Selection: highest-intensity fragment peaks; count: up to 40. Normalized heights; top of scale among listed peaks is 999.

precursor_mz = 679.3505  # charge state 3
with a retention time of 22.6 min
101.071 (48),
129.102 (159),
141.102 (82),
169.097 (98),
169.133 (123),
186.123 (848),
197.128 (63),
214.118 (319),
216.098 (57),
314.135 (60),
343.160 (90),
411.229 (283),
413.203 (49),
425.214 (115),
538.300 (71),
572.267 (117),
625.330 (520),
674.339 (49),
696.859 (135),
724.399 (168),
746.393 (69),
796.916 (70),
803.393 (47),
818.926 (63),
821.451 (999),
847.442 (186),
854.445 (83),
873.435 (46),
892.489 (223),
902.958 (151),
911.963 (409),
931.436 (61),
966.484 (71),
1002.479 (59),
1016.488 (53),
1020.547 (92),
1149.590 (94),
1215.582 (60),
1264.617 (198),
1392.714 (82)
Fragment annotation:
425.214 → y3 +YSR
538.300 → y4 +I
625.330 → y5 +S
724.399 → y6 +V
821.451 → y7 +P
411.229 → y7²⁺
892.489 → y8 +A
1020.547 → y9 +Q
1149.590 → y10 +E
1264.617 → y11 +D
1392.714 → y12 +K
696.859 → y12²⁺
746.393 → y13²⁺ +V
796.916 → y14²⁺ +T
847.442 → y15²⁺ +T
911.963 → y16²⁺ +E
214.118 → b2 +NV
343.160 → b3 +E
1016.488 → b9
1215.582 → b11 +QA
902.958 → y16-H2O²⁺
186.123 → a2
141.102 → int. AP-CO
169.097 → int. AP
169.133 → int. PV-CO
197.128 → int. PV
101.071 → Imm-Q
Sequences that fit: {"NVETTVKDEQAPVSIYSR": 0.99}
Mods: none | Elemental formula: C87H142N24O32 | Error: +3.7 ppm | Intensity explained: 86% | Backbone bonds with an ion: 14 of 17 | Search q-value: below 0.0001 | Source protein: LysM domain-containing protein (Amuc_0977, B2UQS4) | Location: 165-182 | Organism: Akkermansia muciniphila | Measured neutral mass: 2035.030 Da | Order taken from the database: N1-V2, Y16-R18

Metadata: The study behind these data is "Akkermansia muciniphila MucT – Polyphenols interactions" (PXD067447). The sample derives from Akkermansia muciniphila ATCC BAA-835. Sample details: strain: MucT (ATCC BAA-835); material: cells; medium: basal medium; treatment: vehicle control; time: 21 h. The peptides come from proteins digested with trypsin. Instrument = Orbitrap Exploris 480; fragmentation = HCD.